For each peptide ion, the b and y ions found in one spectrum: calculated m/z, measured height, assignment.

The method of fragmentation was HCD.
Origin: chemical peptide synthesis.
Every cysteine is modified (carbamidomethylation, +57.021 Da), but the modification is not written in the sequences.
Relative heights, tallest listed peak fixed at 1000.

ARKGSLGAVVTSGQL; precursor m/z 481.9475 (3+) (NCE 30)
[
ion 132.102: 670 <y1>
ion 260.160: 50 <y2>
ion 307.193: 10 <b6++>
ion 317.182: 10 <y3>
ion 371.222: 170 <b8++>
ion 420.756: 1000 <b9++>
ion 470.290: 580 <b10++>
ion 500.294: 20 <b5>
ion 520.814: 310 <b11++>
ion 564.330: 190 <b12++>
ion 592.841: 130 <b13++>
ion 604.330: 10 <y6>
ion 613.378: 60 <b6>
ion 656.870: 180 <b14++>
ion 670.399: 50 <b7>
ion 741.437: 140 <b8>
ion 840.505: 300 <b9>
ion 939.573: 200 <b10>
ion 1040.621: 30 <b11>
ion 1184.675: 40 <b13>
]

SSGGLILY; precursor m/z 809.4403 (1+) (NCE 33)
[
ion 175.071: 20 <b2>
ion 182.081: 20 <y1>
ion 232.093: 20 <b3>
ion 289.114: 280 <b4>
ion 295.165: 80 <y2>
ion 402.198: 1000 <b5>
ion 408.249: 20 <y3>
ion 515.282: 380 <b6>
ion 628.366: 50 <b7>
]

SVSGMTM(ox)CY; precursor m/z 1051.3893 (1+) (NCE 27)
[
ion 331.161: 60 <b4>
ion 342.112: 830 <y2>
ion 489.147: 1000 <y3>
ion 563.249: 160 <b6>
ion 590.195: 660 <y4>
ion 710.285: 190 <b7>
ion 721.235: 120 <y5>
ion 778.257: 200 <y6>
ion 865.289: 580 <y7>
ion 870.315: 130 <b8>
]